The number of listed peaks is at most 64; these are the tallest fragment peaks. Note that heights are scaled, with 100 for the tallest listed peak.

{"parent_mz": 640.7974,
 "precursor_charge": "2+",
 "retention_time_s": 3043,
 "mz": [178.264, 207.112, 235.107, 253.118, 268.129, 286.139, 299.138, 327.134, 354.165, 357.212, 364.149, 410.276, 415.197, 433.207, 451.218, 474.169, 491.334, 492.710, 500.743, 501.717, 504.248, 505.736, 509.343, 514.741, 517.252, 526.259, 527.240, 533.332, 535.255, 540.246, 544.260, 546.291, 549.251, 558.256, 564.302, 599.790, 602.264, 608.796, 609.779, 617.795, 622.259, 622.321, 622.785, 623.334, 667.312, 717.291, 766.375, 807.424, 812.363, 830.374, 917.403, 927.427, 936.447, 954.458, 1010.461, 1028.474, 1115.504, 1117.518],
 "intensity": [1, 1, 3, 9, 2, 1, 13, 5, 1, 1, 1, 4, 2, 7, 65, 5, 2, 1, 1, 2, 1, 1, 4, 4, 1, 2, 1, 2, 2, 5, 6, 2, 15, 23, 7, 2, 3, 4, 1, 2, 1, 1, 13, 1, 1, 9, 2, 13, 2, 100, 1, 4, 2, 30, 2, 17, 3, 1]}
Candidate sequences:
1) YYM(+15.99)KDLPTSF (confident)
Formula: C60H85N11O18S; Monoisotopic mass: 1279.5795 Da; Precursor error: +0.6 ppm; Share of listed intensity explained: 85%; From protein: Phosphatidylinositol 4-kinase alpha (PI4KA, P42356); Position in protein: 386-395; Organism: Homo sapiens; Measured neutral mass: 1279.580 Da; Order not shown by the fragments: none
Identified fragments: 235.107 y2-H2O | 253.118 y2 | 268.129 PTS-H2O internal | 286.139 PTS internal | 299.138 a2 | 327.134 b2 | 354.165 y3 | 357.212 KDL internal | 433.207 y4-H2O | 451.218 y4 | 474.169 b3 | 504.248 M(+15.99)KDL internal | 505.736 b8-H2O²⁺ | 514.741 b8²⁺ | 546.291 y5-H2O | 549.251 b9-H2O²⁺ | 558.256 b9²⁺ | 564.302 y5 | 602.264 b4 | 608.796 parent-CH4SO²⁺ | 717.291 b5 | 766.375 b6-CH4SO | 807.424 y7 | 812.363 b6-H2O | 830.374 b6 | 927.427 b7 | 936.447 y8-H2O | 954.458 y8 | 1010.461 b8-H2O | 1028.474 b8 | 1115.504 b9 | 1117.518 y9

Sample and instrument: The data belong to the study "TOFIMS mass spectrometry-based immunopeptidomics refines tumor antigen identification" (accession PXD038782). Taxonomy: Homo sapiens. Recorded for this sample: extract: HLA ligand immunoaffinity purification; method: Orbitrap Fusion Lumos DDA. No enzymatic digestion preceded the measurement of these peptides. Fragmentation: CID.